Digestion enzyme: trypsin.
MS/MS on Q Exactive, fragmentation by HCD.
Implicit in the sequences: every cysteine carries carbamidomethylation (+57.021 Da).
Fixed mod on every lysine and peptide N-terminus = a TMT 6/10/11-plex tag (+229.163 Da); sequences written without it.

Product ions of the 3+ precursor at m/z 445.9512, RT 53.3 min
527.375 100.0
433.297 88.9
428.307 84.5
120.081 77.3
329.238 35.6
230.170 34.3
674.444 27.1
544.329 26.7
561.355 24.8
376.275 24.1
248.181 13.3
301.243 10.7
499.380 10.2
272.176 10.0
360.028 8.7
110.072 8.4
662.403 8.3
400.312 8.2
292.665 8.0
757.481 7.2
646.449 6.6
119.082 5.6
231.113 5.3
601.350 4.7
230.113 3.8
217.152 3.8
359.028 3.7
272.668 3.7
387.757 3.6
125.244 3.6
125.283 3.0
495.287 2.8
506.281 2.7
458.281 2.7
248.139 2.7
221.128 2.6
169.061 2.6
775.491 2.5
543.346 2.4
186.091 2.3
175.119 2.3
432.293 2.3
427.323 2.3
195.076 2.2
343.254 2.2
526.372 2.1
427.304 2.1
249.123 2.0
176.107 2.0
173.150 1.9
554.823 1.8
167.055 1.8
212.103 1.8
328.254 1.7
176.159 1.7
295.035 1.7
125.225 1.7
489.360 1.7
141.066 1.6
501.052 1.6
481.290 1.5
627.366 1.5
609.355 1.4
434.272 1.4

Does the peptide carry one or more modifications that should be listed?
None to report.

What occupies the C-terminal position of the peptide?
Lysine, K.

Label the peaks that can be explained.
376.275 is y1, 433.297 is y2, 217.152 is y2(2+), 561.355 is y3, 662.403 is y4, 329.238 is b1, 428.307 is b2, 527.375 is b3, 674.444 is b4, 775.491 is b5, 543.346 is y3-18, 544.329 is y3-17, 272.668 is y3-17(2+), 757.481 is b5-18, 301.243 is a1, 400.312 is a2, 499.380 is a3, 646.449 is a4, 212.103 is int. TQ-18, 221.128 is int. FT-28, 230.113 is int. TQ, 231.113 is int. FT-18, 249.123 is int. FT, 120.081 is immonium F, 230.170 is tag ion

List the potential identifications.
- VVVFTQGK: high